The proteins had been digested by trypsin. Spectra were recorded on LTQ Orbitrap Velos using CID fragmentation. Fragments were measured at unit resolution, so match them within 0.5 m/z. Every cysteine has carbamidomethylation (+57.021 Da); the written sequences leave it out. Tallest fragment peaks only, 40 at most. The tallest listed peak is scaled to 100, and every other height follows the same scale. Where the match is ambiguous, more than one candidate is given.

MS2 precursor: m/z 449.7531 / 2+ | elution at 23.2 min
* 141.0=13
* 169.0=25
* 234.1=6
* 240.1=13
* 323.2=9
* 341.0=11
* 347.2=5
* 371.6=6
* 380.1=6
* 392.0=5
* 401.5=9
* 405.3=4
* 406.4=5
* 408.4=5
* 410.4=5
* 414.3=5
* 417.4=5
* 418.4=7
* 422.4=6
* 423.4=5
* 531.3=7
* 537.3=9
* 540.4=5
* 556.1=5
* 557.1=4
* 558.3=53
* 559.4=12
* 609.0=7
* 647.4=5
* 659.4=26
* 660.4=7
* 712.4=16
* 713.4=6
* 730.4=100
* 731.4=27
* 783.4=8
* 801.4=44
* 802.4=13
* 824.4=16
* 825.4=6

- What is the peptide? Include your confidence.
  * PAATPNLSK - 90%

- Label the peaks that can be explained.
  234.1 is y2; 347.2 is y3; 558.3 is y5; 659.4 is y6; 730.4 is y7; 801.4 is y8; 401.5 is y8^2+; 169.0 is b2; 240.1 is b3; 341.0 is b4; 540.4 is y5-H2O; 712.4 is y7-H2O; 783.4 is y8-H2O; 323.2 is b4-H2O; 647.4 is b7-H2O; 141.0 is a2; 559.4 is y5 isotope; 660.4 is y6 isotope; 731.4 is y7 isotope; 802.4 is y8 isotope

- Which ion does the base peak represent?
  m/z 730.4, ion y7, the last 7 residues (ATPNLSK), charge 1+.

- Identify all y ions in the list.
  y2, y3, y5, y6, y7 and y8.

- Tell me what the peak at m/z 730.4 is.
  m/z 730.4 is y7: the last 7 residues (ATPNLSK), charge 1+.

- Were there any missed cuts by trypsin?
  Missed sites: 0.